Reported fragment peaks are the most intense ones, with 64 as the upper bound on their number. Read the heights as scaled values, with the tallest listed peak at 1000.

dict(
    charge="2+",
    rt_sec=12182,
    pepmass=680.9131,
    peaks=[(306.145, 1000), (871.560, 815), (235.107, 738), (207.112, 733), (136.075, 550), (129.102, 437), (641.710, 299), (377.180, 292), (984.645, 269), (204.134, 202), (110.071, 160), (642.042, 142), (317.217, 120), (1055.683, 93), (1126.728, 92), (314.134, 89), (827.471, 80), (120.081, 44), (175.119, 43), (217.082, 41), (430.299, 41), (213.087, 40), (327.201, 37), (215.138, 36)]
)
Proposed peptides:
1. AYAALGATVLLLGK 99%
Precursor mass error: -0.7 ppm
Backbone bonds with an ion: 7 of 13
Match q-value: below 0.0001
Protein: Oxidoreductase (yciK, Q88M12)
Protein positions: 32-45
What each peak is:
204.134 y2
317.217 y3
430.299 y4
871.560 y9
984.645 y10
1055.683 y11
1126.728 y12
235.107 b2
306.145 b3
377.180 b4
129.102 y1-18
207.112 a2
136.075 immonium Y

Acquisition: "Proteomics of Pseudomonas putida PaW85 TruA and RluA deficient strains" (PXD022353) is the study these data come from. Species sampled: Pseudomonas putida KT2440. Sample conditions: strain: PaW85 (KT2440 isogenic); material: whole cells; genotype: wild type; medium: M9 glucose + casamino acids; time: mid-log phase. The sample was digested using trypsin. What were the spectra measured on? LTQ Orbitrap XL.